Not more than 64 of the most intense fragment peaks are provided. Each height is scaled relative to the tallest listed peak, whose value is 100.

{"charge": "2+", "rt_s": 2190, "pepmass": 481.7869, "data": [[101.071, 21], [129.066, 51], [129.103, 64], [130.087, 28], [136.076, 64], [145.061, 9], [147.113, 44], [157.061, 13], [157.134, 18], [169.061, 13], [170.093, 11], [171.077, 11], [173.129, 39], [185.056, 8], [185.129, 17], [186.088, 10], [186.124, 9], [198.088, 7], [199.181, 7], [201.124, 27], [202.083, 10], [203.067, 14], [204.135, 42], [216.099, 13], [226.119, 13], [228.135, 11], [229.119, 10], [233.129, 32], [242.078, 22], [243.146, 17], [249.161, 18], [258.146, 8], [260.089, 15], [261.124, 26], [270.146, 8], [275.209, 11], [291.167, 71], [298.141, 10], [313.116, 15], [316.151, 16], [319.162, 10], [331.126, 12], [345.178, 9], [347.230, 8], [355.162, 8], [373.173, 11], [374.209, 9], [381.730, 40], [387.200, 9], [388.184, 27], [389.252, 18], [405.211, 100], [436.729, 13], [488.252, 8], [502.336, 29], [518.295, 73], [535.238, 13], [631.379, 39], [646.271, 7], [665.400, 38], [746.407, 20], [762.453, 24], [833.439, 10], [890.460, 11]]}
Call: LSPYLNKK
P(correct): 0.99
Elemental formula: C45H75N11O12
Calculated monoisotopic mass: 961.5597 Da
Mass error: -0.4 ppm
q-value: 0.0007
Source protein: Creatinase (HMPREF0397_1178, D5RD93)
Protein's organism: Fusobacterium nucleatum
Annotated peaks:
* 129.103 = y1-H2O
* 130.087 = y1-NH3
* 136.076 = Y immonium
* 147.113 = y1
* 173.129 = a2
* 201.124 = b2
* 275.209 = y2
* 374.209 = int PYL
* 381.730 = y6++
* 389.252 = y3
* 488.252 = int PYLN
* 502.336 = y4
* 665.400 = y5
* 762.453 = y6
Likely interfering peptide: AGSDLINSGK/2 at m/z 481.25, with b2 129.066, y2 204.135, b3 216.099, y3 291.167, b4 331.126, y4 405.211, y5 518.295, y6 631.379, y7 746.407, y8 833.439, y9 890.460

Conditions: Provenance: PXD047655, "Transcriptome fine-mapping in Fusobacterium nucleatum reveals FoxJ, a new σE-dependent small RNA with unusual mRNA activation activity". Sample origin: Fusobacterium nucleatum subsp. nucleatum ATCC 23726. Sample details: strain: ATCC 23726; material: cells; genome: NZ_CP028109.1. Protein digestion was performed with trypsin. Instrument and fragmentation method: Orbitrap Fusion, HCD.